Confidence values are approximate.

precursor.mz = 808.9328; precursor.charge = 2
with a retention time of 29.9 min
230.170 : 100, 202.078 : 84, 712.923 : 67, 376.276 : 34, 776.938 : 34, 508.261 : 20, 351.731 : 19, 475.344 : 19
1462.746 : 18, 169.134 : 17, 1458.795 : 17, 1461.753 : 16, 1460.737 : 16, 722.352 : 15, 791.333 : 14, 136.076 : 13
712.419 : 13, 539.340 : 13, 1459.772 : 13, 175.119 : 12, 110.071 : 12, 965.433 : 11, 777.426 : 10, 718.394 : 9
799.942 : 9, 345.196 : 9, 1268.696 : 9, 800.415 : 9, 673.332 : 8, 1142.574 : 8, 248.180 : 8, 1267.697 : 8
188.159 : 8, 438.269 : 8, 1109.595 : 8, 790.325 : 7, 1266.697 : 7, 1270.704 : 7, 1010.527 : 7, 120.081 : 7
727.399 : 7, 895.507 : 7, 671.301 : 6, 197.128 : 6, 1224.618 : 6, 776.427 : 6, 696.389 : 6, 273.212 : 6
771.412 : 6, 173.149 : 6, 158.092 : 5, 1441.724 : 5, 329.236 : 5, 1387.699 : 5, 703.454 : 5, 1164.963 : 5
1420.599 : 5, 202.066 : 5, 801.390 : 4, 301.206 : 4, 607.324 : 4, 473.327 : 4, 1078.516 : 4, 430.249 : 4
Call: (tmt)-YDVDENIK(tmt)Y
Certainty: moderate
Competing matches: (tmt)-YDVDENLK(tmt)Y [very weak]
I/L variants: identical fragment masses.
Precursor neutral mass: 1615.851 Da
Ion assignments (first sequence):
| m/z | ion |
|---|---|
| 230.170 | intact tag |
| 508.261 | b2 |
| 722.352 | b4 |
| 136.076 | Imm-Y |
| 539.340 | y2 |
| 965.433 | b6 |
| 718.394 | b8++ |
| 800.415 | prec-NH3++ |
| 1109.595 | y7 |
| 1010.527 | y6 |
| 895.507 | y5 |
| 1224.618 | y8 |
| 607.324 | b3 |
| 1078.516 | b7 |

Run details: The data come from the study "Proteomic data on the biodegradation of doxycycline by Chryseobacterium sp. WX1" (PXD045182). The sample was prepared from Chryseobacterium sp. P567. Sample conditions: strain: WX1; material: cells; time: 24 h; medium: doxycycline degradation medium. Cleaved with trypsin. Instrument = Orbitrap Exploris 480; fragmentation = HCD.